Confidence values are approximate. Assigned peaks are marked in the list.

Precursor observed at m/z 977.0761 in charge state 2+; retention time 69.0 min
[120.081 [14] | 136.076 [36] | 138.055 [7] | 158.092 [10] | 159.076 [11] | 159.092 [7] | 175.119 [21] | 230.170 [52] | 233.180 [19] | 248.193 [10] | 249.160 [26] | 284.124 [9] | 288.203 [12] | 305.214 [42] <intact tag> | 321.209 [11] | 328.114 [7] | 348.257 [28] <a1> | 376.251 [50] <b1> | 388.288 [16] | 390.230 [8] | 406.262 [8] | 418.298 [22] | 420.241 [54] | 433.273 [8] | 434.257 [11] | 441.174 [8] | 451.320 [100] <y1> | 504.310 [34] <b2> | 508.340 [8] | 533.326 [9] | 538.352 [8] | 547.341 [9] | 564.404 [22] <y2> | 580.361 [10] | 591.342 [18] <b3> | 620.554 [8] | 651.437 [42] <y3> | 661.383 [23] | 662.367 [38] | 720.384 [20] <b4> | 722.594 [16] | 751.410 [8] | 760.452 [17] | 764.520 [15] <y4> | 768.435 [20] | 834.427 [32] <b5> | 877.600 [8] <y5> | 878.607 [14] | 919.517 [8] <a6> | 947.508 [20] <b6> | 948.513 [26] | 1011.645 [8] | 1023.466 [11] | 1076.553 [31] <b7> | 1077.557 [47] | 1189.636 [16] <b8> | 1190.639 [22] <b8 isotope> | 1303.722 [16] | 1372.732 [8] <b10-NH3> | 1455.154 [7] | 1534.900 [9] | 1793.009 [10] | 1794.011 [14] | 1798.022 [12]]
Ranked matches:
- (tmtpro)-AQSENLELLSLK(tmtpro), probability 0.99
Modifications: a TMTpro tag on the N-terminus and a TMTpro tag on K12
Calculated monoisotopic mass: 1952.1439 Da
Mass error: -3.2 ppm
Bonds covered: 11 of 11

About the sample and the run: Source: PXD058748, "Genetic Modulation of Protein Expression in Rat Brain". Source organism: Rattus norvegicus. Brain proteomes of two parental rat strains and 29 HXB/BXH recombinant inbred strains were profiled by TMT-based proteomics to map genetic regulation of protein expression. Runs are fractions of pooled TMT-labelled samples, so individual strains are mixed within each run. Recorded for this sample: material: whole brain. The proteins were cleaved with trypsin. Instrument = Orbitrap Fusion; fragmentation = HCD.